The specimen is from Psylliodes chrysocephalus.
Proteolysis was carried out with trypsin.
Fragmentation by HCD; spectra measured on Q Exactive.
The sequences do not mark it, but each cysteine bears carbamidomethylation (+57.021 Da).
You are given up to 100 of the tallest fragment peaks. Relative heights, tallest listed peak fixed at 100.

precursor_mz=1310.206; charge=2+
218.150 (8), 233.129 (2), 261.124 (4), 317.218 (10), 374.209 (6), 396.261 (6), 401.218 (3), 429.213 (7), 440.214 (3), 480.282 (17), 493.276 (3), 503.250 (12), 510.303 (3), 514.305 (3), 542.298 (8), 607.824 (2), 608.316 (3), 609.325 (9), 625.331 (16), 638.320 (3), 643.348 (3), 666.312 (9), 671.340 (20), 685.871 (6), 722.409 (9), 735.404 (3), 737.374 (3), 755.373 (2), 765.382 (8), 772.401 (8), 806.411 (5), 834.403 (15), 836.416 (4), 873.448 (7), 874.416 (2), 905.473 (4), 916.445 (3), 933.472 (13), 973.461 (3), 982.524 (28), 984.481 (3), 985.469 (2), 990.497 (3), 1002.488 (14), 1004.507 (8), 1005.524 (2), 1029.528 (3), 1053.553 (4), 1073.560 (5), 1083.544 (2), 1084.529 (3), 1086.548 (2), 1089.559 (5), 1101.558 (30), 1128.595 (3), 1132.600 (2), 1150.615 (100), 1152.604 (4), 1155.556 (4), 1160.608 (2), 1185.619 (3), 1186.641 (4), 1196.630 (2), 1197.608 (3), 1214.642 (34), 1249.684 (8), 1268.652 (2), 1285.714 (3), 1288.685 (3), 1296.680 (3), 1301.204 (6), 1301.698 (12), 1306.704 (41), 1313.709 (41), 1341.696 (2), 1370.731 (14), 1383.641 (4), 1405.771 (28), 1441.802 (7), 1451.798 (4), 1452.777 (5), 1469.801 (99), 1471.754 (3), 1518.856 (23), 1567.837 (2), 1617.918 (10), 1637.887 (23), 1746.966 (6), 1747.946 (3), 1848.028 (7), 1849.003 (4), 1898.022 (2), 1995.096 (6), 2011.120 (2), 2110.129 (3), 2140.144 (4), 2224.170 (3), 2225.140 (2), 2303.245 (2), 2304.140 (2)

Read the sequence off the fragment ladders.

The precursor ion (m/z 1310.206, charge 2+) has a neutral mass of 2618.397 Da.

y series, read from the C-terminus, beginning at water plus a proton (19.018):
y2 218.150: +199.132 = a gap that could be A + K
y3 317.218: +99.068 = V
y4 480.282: +163.064 = Y
y5 609.325: +129.043 = E
y6 722.409: +113.084 = L/I
y8 982.524: +260.115 = a gap that could be L/I + M(+15.99), or P + Y
y9 1053.553: +71.029 = A
y10 1150.615: +97.062 = P
y11 1249.684: +99.069 = V
y12 1306.704: +57.020 = G
y13 1405.771: +99.067 = V
y14 1518.856: +113.085 = L/I
y15 1617.918: +99.062 = V
y16 1746.966: +129.048 = E
y17 1848.028: +101.062 = T
y18 1995.096: +147.068 = F
y19 2110.129: +115.033 = D
y20 2224.170: +114.041 = N
Remaining mass between the last y ion and MH+: 395.23 = unidentified residues

b series, reading in from the N-terminus, initial value a proton (1.007):
b(n) 396.261: +395.254 = unidentified residues
b(n) 510.303: +114.042 = N
b(n) 625.331: +115.028 = D
b(n) 772.401: +147.070 = F
b(n) 873.448: +101.047 = T
b(n) 1002.488: +129.040 = E
b(n) 1101.558: +99.070 = V
b(n) 1214.642: +113.084 = L/I
b(n) 1313.709: +99.067 = V
b(n) 1370.731: +57.022 = G
b(n) 1469.801: +99.070 = V
b(n) 1637.887: +168.086 = a gap that could be A + P
b(n) 1898.022: +260.135 = a gap that could be F + L/I, or L/I + M(+15.99), or P + Y
b(n) 2140.144: +242.122 = a gap that could be E + L/I, or K + N

So far the sequence reads [gap 395.254]NDFTEVLVGVPA[gap 260.135]LEYV[gap 199.132], with masses in place of the unread parts. Any L could be I.

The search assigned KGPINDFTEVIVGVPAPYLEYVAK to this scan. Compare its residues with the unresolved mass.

- KGPI: calculated 395.253, observed 395.254
- PY: calculated 260.116, observed 260.135
- AK: calculated 199.132, observed 199.132
Peptide mass: 2618.400 Da (calculated).

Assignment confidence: 0.99
Labelled peaks: y2 at 218.150 | PY-CO internal at 233.129 | PY internal at 261.124 | y3 at 317.218 | PYL internal at 374.209 | b4 at 396.261 | PAPY internal at 429.213 | PIND internal at 440.214 | y4 at 480.282 | b5-NH3 at 493.276 | PYLE internal at 503.250 | b5 at 510.303 | PAPYL internal at 542.298 | y5 at 609.325 | b6 at 625.331 | PYLEY internal at 666.312 | PAPYLE internal at 671.340 | b13++ at 685.871 | y6 at 722.409 | b14++ at 735.404 | b7-NH3 at 755.373 | PYLEYV internal at 765.382 | b7 at 772.401 | b8 at 873.448 | y8 at 982.524 | b9-H2O at 984.481 | b9-NH3 at 985.469 | b9 at 1002.488 | y9 at 1053.553 | a10 at 1073.560 | b10-H2O at 1083.544 | b10-NH3 at 1084.529 | b10 at 1101.558 | y10-H2O at 1132.600 | y10 at 1150.615 | y21-NH3++ at 1160.608 | a11 at 1186.641 | b11-H2O at 1196.630 | b11-NH3 at 1197.608 | b11 at 1214.642 | y11 at 1249.684 | a12 at 1285.714 | y12-H2O at 1288.685 | b12-NH3 at 1296.680 | parent-H2O++ at 1301.204 | parent-NH3++ at 1301.698 | y12 at 1306.704 | b12 at 1313.709 | b13 at 1370.731 | y13 at 1405.771 | a14 at 1441.802 | b14-H2O at 1451.798 | b14-NH3 at 1452.777 | b14 at 1469.801 | y14 at 1518.856 | y15 at 1617.918 | b16 at 1637.887 | y16 at 1746.966 | y17 at 1848.028 | b18 at 1898.022 | y18 at 1995.096 | y19 at 2110.129 | b20 at 2140.144 | y20 at 2224.170